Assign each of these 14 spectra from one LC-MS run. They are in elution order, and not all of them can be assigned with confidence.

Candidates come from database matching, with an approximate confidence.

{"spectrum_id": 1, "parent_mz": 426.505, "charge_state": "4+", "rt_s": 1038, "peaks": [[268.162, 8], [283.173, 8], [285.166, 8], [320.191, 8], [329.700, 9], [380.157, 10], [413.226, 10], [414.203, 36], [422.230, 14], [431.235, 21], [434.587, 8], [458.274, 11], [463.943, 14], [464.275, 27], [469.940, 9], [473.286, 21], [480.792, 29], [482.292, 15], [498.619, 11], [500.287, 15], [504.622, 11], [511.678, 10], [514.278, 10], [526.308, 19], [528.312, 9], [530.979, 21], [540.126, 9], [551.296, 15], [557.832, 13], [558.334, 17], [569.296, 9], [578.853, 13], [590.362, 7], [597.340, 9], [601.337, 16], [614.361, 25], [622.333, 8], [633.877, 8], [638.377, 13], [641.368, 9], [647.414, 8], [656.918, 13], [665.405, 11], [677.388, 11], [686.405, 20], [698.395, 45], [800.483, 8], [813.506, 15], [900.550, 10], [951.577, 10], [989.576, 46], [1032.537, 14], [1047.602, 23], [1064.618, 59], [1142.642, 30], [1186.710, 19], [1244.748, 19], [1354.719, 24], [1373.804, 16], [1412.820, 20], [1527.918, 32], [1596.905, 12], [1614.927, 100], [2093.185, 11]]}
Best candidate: ASRPARPLRPGLQQR
Estimated confidence: probable
Also possible: n/a
PTMs: none
Explained peaks: 285.166 y2-H2O; 320.191 b6++; 413.226 y3-H2O; 414.203 y3-NH3; 431.235 y3; 526.308 y4-H2O; 601.337 y5; 622.333 b6-NH3; 686.405 y12-NH3++; 698.395 y6; 1047.602 y9-NH3; 1064.618 y9; 1142.642 b11-NH3; 1527.918 y13-NH3; 1614.927 y14-NH3

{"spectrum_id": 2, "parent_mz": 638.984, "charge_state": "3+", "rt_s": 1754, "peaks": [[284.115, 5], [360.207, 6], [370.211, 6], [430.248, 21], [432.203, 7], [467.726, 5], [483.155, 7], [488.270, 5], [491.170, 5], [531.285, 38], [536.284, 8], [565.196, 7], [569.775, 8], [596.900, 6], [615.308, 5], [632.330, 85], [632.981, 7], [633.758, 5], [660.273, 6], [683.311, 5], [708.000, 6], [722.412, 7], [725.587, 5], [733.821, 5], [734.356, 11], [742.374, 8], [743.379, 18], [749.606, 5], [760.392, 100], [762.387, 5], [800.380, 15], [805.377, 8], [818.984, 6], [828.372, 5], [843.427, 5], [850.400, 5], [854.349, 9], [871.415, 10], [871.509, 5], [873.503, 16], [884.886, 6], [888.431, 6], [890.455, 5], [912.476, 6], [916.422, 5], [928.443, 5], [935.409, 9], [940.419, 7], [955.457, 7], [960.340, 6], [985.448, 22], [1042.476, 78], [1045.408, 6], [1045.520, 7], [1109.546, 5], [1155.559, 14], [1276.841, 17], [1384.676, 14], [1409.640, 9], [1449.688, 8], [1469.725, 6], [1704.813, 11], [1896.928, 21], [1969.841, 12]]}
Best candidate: KVQAEDEANGLQTTPASR
Estimated confidence: probable
Also possible: n/a
PTMs: none
Explained peaks: 430.248 y4; 531.285 y5; 569.775 b11-NH3++; 615.308 y6-NH3; 632.330 y6; 632.981 prec-H2O+++; 734.356 b14-H2O++; 742.374 y7-H2O; 743.379 y7-NH3; 760.392 y7; 800.380 b7; 871.415 b8; 912.476 y9-H2O; 985.448 b9; 1042.476 b10; 1155.559 b11; 1384.676 b13

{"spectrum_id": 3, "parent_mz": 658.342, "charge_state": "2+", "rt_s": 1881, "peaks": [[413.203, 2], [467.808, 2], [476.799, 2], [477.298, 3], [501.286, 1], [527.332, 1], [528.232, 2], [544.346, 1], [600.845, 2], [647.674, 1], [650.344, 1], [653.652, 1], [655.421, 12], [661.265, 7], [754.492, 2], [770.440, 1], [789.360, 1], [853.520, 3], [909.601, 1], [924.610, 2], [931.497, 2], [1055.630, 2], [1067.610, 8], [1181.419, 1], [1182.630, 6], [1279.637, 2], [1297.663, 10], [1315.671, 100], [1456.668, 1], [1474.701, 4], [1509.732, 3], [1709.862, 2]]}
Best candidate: RGVTIKPTVDDD
Estimated confidence: secure
Also possible: n/a
PTMs: none
Explained peaks: 413.203 int. PTVD; 476.799 b9++; 527.332 b5; 655.421 b6; 661.265 y6; 789.360 y7; 853.520 b8; 1067.610 b10; 1182.630 b11; 1315.671 prec

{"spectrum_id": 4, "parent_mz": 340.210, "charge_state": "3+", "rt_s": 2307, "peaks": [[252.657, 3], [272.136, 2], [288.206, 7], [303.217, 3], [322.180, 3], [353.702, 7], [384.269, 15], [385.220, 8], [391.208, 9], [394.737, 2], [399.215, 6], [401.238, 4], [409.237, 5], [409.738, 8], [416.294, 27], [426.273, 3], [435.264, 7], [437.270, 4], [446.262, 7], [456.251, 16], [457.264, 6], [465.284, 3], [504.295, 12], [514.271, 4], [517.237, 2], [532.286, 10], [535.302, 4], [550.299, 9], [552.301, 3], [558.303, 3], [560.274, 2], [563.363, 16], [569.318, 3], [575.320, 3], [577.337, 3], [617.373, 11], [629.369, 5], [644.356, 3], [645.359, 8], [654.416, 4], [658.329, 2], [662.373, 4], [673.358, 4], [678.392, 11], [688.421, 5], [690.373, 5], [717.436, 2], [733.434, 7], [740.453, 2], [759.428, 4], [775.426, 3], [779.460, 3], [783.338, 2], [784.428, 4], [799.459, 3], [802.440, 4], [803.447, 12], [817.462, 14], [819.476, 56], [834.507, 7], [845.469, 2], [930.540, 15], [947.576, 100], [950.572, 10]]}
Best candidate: ALRDFLRK
Estimated confidence: secure
Also possible: n/a
PTMs: none
Explained peaks: 272.136 int. RD; 303.217 y2; 385.220 int. LRD; 409.237 y6-NH3++; 416.294 y3; 456.251 b4; 465.284 y7-H2O++; 532.286 int. LRDF; 563.363 y4; 678.392 y5; 817.462 y6-NH3; 834.507 y6; 930.540 y7-NH3; 947.576 y7

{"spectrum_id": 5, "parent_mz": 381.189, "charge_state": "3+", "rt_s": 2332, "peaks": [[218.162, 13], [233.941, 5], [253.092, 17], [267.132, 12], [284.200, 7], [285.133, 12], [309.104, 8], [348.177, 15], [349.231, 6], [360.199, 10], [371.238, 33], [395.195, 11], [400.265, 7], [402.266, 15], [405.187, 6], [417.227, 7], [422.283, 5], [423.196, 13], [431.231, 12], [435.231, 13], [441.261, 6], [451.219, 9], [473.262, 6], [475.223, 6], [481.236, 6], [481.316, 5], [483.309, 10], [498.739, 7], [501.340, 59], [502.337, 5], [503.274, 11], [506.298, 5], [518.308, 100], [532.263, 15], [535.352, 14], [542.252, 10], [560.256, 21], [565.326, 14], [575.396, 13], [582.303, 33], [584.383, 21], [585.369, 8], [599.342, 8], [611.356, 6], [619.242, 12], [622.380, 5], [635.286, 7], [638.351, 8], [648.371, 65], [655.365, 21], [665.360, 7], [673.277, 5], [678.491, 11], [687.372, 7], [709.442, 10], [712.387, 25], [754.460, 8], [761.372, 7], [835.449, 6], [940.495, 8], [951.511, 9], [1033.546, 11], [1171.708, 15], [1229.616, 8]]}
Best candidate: HDLGHFM[+15.9949]LR
Estimated confidence: probable
Also possible: n/a
PTMs: oxidation on M7
Explained peaks: 253.092 b2; 371.238 y3-CH4SO; 405.187 b4-H2O; 417.227 y3-H2O; 423.196 b4; 435.231 y3; 475.223 b8-H2O++; 518.308 y4-CH4SO; 532.263 a5; 560.256 b5; 582.303 y4; 655.365 y5-CH4SO; 712.387 y6-CH4SO; 940.495 y8-CH4SO
Probably mixed in: LM[+15.9949]VALAK (2+, m/z 381.23): 402.266 y4; 431.231 b4; 501.340 y5; 648.371 y6

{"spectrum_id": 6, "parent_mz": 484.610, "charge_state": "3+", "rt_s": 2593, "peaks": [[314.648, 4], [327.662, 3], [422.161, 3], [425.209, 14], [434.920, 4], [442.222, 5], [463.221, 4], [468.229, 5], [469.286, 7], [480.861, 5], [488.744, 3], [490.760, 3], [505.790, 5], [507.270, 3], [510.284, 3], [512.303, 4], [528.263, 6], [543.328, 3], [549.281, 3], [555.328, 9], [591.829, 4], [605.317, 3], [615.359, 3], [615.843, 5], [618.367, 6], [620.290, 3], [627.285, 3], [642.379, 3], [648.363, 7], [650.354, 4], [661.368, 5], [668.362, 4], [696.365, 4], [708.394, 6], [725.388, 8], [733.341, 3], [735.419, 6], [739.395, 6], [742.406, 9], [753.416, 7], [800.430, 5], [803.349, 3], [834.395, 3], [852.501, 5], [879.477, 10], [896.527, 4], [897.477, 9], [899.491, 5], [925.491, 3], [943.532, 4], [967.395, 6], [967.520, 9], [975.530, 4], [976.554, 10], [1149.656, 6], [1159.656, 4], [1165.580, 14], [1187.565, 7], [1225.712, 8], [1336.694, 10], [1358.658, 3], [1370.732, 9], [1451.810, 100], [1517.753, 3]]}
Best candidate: DAVRIPTVDGRPR
Estimated confidence: probable
Also possible: n/a
PTMs: none
Explained peaks: 425.209 b4-NH3; 505.790 y9++; 555.328 b5; 735.419 b7-H2O; 753.416 b7; 800.430 y7; 852.501 b8; 879.477 y8-H2O; 897.477 y8; 967.520 b9; 1149.656 y10-NH3; 1451.810 prec

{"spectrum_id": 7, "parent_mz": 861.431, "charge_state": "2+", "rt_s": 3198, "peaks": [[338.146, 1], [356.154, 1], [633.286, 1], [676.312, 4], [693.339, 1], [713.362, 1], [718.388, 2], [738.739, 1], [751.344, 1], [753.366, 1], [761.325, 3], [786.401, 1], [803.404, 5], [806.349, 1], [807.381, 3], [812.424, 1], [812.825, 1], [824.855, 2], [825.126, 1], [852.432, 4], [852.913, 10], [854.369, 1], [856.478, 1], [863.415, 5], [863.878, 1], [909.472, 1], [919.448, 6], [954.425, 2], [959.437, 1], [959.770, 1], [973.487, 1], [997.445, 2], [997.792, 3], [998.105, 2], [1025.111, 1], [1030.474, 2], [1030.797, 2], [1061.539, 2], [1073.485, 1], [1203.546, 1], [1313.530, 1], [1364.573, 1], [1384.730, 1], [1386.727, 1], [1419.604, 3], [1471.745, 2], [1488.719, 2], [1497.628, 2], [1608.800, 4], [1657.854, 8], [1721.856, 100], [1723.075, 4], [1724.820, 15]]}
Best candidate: [+42.0106]-AHSPVQSGLPGM[+15.9949]QNLK
Estimated confidence: probable
Also possible: n/a
PTMs: acetylation on the N-terminus and oxidation on M12
Explained peaks: 338.146 b3; 803.404 y7; 852.432 prec-H2O++; 852.913 prec-NH3++; 919.448 b9; 1203.546 b12-NH3; 1384.730 y13; 1471.745 y14; 1608.800 y15; 1721.856 prec

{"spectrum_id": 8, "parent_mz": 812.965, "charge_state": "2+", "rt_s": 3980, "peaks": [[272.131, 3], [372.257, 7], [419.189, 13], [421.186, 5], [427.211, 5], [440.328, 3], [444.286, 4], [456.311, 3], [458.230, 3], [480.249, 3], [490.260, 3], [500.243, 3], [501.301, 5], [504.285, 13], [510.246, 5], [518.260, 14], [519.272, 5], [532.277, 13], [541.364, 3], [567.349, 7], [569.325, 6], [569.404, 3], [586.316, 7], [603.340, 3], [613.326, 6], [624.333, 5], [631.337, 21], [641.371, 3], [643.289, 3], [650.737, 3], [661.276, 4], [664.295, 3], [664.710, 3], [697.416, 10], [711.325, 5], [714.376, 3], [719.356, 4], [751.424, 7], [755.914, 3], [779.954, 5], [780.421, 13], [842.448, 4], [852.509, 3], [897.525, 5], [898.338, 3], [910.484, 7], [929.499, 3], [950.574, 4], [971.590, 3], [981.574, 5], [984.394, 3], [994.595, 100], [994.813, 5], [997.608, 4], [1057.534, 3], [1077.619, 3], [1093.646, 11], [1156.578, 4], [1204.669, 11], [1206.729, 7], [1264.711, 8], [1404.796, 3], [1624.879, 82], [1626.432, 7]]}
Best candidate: LSAM[+15.9949]LVPVTPEVKPK
Estimated confidence: probable
Also possible: n/a
PTMs: oxidation on M4
Explained peaks: 372.257 y3; 419.189 b4; 427.211 int. VTPE; 532.277 b5; 613.326 b6-H2O; 631.337 b6; 697.416 y6; 897.525 y8; 910.484 b9-H2O; 994.595 y9; 1093.646 y10; 1206.729 y11

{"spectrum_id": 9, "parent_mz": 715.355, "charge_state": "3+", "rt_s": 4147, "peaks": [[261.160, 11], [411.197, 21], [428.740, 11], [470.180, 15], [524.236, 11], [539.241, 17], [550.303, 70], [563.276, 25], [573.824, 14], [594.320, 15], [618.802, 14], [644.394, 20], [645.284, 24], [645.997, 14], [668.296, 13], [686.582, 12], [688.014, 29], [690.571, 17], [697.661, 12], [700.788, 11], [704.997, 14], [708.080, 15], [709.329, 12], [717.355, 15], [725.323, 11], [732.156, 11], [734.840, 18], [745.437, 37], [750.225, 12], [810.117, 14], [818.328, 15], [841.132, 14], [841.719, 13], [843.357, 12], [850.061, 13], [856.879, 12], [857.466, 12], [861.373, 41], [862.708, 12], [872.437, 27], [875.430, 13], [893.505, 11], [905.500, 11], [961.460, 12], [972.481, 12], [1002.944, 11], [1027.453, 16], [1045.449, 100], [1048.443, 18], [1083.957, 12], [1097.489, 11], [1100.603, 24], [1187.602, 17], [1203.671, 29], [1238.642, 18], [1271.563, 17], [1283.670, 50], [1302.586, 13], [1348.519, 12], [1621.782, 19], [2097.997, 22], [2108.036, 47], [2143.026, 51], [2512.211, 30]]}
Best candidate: EAERDM[+15.9949]LPSPEQTLSPLSK
Estimated confidence: probable
Also possible: n/a
PTMs: oxidation on M6
Explained peaks: 428.740 y8-NH3++; 539.241 int. PSPEQ; 550.303 y10++; 644.394 y6; 745.437 y7; 843.357 b7-H2O; 861.373 b7; 972.481 y17++; 1027.453 b9-H2O; 1045.449 b9; 1271.563 b11; 1283.670 y12

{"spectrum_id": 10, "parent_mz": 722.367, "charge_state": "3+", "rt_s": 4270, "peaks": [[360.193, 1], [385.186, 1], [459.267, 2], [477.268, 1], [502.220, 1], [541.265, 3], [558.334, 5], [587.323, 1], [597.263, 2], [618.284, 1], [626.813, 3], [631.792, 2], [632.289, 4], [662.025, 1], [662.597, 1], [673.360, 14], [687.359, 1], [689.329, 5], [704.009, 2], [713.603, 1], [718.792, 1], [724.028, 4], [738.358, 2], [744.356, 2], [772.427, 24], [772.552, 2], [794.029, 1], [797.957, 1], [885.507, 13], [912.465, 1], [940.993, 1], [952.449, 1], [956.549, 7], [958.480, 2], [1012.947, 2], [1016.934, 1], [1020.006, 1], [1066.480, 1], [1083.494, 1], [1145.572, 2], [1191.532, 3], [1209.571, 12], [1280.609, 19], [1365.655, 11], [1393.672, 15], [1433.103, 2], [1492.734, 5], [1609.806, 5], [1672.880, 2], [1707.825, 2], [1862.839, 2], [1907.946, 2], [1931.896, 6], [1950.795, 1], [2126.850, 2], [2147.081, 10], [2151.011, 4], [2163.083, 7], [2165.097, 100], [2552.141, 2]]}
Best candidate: KAM[+15.9949]KGFGTDEQAIVDVVANR
Estimated confidence: probable
Also possible: n/a
PTMs: oxidation on M3
Explained peaks: 360.193 y3; 459.267 y4; 558.334 y5; 631.792 b12-H2O++; 632.289 b12-NH3++; 673.360 y6; 738.358 b14-NH3++; 772.427 y7; 885.507 y8; 952.449 b9; 956.549 y9; 1191.532 b11-H2O; 1209.571 b11; 1280.609 b12; 1393.672 b13; 1492.734 b14; 2165.097 prec

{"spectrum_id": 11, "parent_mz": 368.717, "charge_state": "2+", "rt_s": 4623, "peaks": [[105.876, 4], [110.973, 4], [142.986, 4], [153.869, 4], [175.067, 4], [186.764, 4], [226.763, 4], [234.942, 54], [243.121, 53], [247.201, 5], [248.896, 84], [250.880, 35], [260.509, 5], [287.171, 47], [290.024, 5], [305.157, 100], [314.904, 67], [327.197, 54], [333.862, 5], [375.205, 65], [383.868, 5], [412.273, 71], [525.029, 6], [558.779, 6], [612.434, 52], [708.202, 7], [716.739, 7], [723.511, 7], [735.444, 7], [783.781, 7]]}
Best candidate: SAKFVGK
Estimated confidence: uncertain
Also possible: n/a
Explained peaks: 287.171 b3

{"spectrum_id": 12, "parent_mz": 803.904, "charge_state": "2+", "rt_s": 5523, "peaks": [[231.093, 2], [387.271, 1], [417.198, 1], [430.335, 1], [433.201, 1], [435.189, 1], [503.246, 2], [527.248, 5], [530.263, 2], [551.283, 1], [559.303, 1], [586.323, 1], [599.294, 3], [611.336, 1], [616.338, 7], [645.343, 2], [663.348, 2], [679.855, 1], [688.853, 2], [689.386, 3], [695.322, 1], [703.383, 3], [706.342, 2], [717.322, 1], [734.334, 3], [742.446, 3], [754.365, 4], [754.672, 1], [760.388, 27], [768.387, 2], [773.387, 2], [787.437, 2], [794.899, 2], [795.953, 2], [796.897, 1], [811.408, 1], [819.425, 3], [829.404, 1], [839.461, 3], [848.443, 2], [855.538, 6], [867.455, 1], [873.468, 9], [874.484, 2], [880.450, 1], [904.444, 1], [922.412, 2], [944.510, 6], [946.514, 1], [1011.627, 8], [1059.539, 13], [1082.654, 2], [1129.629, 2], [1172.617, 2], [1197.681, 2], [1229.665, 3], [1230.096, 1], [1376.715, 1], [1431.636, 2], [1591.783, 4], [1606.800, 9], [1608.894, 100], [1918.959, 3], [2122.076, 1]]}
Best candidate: TEFGLDALGSGGDVIR
Estimated confidence: secure
Also possible: n/a
PTMs: none
Explained peaks: 231.093 b2; 387.271 y3; 435.189 b4; 530.263 b5-H2O; 616.338 y6; 679.855 y14-H2O++; 688.853 y14++; 703.383 y7; 706.342 a7; 734.334 b7; 760.388 y8; 794.899 prec-H2O++; 829.404 b8-H2O; 873.468 y9; 904.444 b9; 944.510 y10; 1059.539 y11; 1172.617 y12; 1229.665 y13; 1376.715 y14; 1606.800 prec

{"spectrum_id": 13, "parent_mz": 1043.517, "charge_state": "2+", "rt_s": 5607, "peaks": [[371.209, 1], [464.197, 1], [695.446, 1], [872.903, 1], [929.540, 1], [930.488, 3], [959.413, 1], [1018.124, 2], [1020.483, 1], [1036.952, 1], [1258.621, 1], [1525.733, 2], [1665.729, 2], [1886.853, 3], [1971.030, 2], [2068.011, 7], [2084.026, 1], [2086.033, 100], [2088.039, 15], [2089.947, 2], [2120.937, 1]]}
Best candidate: DNPHFQSGETSIVISDVLK
Estimated confidence: uncertain
Also possible: n/a
Explained peaks: 464.197 b4; 1525.733 b14; 1971.030 y18; 2086.033 prec

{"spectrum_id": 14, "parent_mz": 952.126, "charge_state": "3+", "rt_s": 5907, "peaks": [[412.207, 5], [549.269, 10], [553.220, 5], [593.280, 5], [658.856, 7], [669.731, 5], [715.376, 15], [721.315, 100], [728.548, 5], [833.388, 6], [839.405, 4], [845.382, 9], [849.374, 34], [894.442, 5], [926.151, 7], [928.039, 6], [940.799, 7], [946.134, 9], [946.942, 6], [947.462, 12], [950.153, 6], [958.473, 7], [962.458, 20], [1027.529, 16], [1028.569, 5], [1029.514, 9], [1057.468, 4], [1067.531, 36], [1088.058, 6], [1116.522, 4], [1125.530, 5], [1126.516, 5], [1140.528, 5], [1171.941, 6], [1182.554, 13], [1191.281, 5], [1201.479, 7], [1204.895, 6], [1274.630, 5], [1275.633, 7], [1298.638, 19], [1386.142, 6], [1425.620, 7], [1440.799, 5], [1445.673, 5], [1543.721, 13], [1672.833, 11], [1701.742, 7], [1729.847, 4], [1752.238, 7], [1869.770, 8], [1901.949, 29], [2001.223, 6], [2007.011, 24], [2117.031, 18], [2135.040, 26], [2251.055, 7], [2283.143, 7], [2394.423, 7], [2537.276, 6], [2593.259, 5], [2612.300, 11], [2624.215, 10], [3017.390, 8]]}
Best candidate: NRQEGLM[+15.9949]IASSLLNEGYLQPAGDM[+15.9949]SK
Estimated confidence: probable
Also possible: n/a
PTMs: oxidation on M7 and oxidation on M24
Explained peaks: 553.220 y5; 593.280 b11-H2O++; 715.376 b13++; 721.315 y7; 845.382 b7; 849.374 y8; 946.134 prec-H2O+++; 958.473 b8; 962.458 y9; 1029.514 b9; 1067.531 b19++; 1125.530 y10; 1182.554 y11; 1298.638 b12-H2O; 1425.620 y13; 1672.833 b15; 1729.847 b16; 2117.031 b19-NH3

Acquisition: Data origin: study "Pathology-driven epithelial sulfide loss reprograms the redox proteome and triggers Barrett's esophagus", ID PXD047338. Sample source (organism): Homo sapiens. Recorded for this sample: material: esophageal biopsy. Proteolysis: trypsin. The instrument in this experiment was timsTOF Pro 2.